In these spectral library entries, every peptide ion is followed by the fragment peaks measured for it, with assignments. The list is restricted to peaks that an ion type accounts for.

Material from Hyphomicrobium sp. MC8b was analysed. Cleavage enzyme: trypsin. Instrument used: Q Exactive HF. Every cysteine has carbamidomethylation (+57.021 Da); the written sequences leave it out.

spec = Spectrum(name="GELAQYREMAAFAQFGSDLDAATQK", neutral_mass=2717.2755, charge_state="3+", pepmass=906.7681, productMz=[191.118,200.104,219.113,258.144,300.156,347.172,376.221,447.255,518.296,633.321,746.409,947.463,948.460,987.470,1005.490,1149.535,1152.548,1192.585,1220.575,1263.568,1339.650,1367.629,1410.683,1438.679,1566.742], rel_int=[2207,2563,3037,2248,2003,1723,4306,2090,3957,2573,1990,1741,3195,1647,8110,3872,5546,3740,9999,2651,4670,3054,3557,3215,1843], ion=["int AF-CO","int AQ","int AF","y2-NH3","b3","int FAQ","y3","y4","y5","y6","y7","b8","y9","y10-H2O","y10","b10","y11","a11","b11","y12-NH3","a12","b12","a13","b13","b14"])
Assignment confidence: high

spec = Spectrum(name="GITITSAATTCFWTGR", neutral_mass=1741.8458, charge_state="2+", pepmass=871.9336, productMz=[143.118,171.113,175.118,187.143,197.128,215.139,232.140,254.149,272.160,333.189,519.268,666.333,826.370,927.415,1028.462,1099.497,1170.540,1257.570,1358.617], rel_int=[3574,3620,4550,3569,759,2015,925,6557,5165,723,1514,842,1935,3152,4631,7695,3188,6186,9999], ion=["a2","b2","y1","int IT-CO","int IT-H2O","int IT","y2","b3-H2O","b3","y3","y4","y5","y6","y7","y8","y9","y10","y11","y12"])
Assignment confidence: high

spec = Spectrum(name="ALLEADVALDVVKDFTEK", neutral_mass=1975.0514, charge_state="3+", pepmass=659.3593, productMz=[143.118,147.113,157.133,171.113,185.128,187.108,215.102,215.139,243.133,258.144,286.139,298.103,300.156,314.169,316.113,357.176,399.224,524.272,621.287,639.297,767.388,866.457,965.525,1080.557,1193.632,1264.679], rel_int=[1391,1721,9999,736,6879,1539,1501,3498,3501,1478,3237,1527,2031,755,1846,681,1395,1485,1192,2815,2010,2807,1500,3298,2275,2398], ion=["int VA-CO","y1","a2","int VA","b2","int DV-CO","int DV","int LE-CO","int LE","y2-H2O","int ADV","int EAD-H2O","int ALD","int LEA","int EAD","int ADVA","int DVAL","y4","y5-H2O","y5","y6","y7","y8","y9","y10","y11"])
Assignment confidence: high